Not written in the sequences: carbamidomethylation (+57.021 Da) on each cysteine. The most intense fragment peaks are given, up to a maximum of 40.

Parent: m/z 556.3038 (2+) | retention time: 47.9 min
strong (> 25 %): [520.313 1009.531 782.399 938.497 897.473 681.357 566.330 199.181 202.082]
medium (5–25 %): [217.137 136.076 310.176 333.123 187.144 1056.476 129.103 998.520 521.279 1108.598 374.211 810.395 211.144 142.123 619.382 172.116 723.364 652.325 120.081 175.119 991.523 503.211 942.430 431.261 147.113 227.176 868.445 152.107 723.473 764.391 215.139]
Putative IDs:
1. LTDYVPLYK [secure]
Elemental formula: C54H82N10O15; Residues whose order the peaks leave open: D3-Y4, P6-L7
Fragment ions:
y(1) 147.113
y(2) 310.176
y(4) 520.313
y(5) 619.382
y(7) 897.473
y(8) 998.520
b(2) 215.139
y(1)-H2O 129.103
a(2) 187.144
PLY internal 374.211
imm(Y) 136.076

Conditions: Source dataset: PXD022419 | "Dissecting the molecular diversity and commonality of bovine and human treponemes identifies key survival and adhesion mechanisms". The sample: organism: Treponema phagedenis; material: cell pellet. Enzyme: trypsin. Measured on Q Exactive.